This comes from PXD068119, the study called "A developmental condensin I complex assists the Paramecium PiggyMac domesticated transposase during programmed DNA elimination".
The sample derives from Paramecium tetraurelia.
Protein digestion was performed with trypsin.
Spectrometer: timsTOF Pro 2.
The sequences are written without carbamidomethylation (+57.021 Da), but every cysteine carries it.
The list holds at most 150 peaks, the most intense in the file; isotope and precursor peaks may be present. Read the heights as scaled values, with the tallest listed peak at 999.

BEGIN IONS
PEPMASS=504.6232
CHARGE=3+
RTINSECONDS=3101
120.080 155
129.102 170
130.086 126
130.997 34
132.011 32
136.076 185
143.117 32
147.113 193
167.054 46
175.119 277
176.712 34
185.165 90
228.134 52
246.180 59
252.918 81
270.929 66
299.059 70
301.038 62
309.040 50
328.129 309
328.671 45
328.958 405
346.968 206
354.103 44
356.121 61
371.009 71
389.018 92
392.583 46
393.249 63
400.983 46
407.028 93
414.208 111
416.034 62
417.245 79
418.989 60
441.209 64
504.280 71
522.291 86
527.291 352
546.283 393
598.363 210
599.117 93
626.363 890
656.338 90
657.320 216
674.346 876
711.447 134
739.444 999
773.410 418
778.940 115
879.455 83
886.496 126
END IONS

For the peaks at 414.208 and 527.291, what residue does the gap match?
The gap comes to 113.083. The residue that fits is leucine or isoleucine (L/I), residue mass 113.084.

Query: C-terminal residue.
Arginine, symbol R.

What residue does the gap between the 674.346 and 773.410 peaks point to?
The residue matching the gap of 99.064 is valine (V), residue mass 99.068.

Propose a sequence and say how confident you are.
RQELVLVQELER
Probability correct: 0.99
Runners-up: none close

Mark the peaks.
y1 (175.12); y3 (417.25); y4 (546.28); y5 (674.35); y6 (773.41); y7 (886.50); b3 (414.21); b4 (527.29); b5 (626.36); b6 (739.44); y5-18 (656.34); y5-17 (657.32); y5-18^2+ (328.67); a5 (598.36); a6 (711.45); internal VQ (228.13)

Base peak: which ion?
The peak at m/z 739.444 is the ion b6, which here means the first 6 residues (RQELVL), charge 1+.